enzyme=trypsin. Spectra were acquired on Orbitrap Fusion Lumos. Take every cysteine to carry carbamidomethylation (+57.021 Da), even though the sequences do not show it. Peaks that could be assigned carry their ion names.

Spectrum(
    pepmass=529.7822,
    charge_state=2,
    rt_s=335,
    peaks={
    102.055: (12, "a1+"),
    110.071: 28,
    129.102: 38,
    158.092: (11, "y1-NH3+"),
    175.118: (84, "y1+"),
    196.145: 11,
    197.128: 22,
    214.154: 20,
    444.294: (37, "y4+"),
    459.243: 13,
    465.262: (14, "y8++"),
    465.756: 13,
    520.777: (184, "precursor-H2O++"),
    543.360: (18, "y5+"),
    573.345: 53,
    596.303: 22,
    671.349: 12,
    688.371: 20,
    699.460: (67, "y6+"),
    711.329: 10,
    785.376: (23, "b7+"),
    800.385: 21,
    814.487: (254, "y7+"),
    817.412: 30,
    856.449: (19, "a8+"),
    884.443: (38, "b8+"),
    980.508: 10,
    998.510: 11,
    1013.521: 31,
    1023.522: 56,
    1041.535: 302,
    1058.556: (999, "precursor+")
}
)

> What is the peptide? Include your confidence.
#1 EDDRVGLVR (confidence 0.99)

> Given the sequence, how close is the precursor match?
The calculated m/z is 529.7831, so the error is -1.7 ppm.

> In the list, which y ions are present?
y1, y4, y5, y6, y7 and y8.

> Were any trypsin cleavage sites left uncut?
Cleavage was missed after R4, for a total of 1.